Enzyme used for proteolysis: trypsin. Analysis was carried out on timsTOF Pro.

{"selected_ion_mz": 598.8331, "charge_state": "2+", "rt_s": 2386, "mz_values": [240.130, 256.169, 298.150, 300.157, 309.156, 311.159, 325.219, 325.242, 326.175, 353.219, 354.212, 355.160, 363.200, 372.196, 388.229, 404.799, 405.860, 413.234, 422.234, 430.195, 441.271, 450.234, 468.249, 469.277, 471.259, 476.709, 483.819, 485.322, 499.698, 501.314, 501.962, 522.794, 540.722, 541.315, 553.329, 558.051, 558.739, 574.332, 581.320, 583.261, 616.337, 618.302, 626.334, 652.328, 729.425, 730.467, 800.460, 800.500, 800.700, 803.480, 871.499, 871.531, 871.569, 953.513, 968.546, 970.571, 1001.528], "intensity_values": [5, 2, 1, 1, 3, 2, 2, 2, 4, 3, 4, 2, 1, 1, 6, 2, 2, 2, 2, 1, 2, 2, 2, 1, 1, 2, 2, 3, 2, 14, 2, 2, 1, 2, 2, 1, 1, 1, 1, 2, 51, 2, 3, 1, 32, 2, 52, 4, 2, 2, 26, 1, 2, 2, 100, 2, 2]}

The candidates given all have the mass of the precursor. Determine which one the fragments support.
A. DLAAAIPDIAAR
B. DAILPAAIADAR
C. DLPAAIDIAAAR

DLPAAIDIAAAR, choice C.

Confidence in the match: 99%
Explained peaks: y4 388.229; y5 501.314; y6 616.337; y7 729.425; y8 800.460; y9 871.499; y10 968.546; y11^2 541.315; b3 326.175; b5 468.249; b6 581.320; y6-NH3^2 300.157; b5-H2O 450.234; a6 553.329; int(LPAA) 353.219